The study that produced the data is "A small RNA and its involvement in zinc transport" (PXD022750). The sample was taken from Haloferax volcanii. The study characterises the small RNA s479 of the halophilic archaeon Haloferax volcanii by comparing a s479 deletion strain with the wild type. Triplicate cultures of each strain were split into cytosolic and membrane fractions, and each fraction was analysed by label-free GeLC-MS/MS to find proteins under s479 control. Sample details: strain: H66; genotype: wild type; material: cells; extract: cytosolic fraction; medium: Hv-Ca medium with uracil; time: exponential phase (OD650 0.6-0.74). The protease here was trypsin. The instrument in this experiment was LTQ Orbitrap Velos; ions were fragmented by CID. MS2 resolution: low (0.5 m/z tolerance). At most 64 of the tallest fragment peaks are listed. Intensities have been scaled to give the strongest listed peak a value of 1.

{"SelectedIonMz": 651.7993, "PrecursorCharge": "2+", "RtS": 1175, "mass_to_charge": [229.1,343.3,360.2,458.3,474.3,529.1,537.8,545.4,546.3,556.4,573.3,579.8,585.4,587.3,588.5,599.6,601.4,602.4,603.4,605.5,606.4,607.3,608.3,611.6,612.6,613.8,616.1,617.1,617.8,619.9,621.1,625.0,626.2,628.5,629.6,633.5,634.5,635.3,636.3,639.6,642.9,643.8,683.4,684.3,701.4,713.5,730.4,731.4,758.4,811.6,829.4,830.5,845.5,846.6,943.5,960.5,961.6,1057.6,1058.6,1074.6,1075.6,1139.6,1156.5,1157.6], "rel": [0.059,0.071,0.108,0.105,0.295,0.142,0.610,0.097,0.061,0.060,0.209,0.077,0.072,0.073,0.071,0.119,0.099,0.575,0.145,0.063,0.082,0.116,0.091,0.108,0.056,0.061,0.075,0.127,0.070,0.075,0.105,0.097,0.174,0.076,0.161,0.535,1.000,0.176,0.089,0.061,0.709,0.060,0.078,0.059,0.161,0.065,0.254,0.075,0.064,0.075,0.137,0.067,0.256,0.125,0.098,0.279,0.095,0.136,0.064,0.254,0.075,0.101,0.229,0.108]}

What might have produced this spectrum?
1) DLNDDQGANNVK, probability 99%

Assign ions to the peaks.
360.2	y3 +NVK
474.3	y4 +N
545.4	y5 +A
602.4	y6 +G
730.4	y7 +Q
845.5	y8 +D
960.5	y9 +D
1074.6	y10 +N
537.8	y10 2+
229.1	b2 +DL
458.3	b4 +ND
573.3	b5 +D
701.4	b6 +Q
758.4	b7 +G
829.4	b8 +A
1156.5	b11 +NNV
713.5	y7-NH3
683.4	b6-H2O
1139.6	b11-NH3
943.5	b9 or y9-NH3
1057.6	b10 or y10-NH3
642.9	precursor-H2O 2+
603.4	y6 13C
731.4	y7 13C
830.5	b8 13C
846.6	y8 13C
961.6	y9 13C
1075.6	y10 13C
1157.6	b11 13C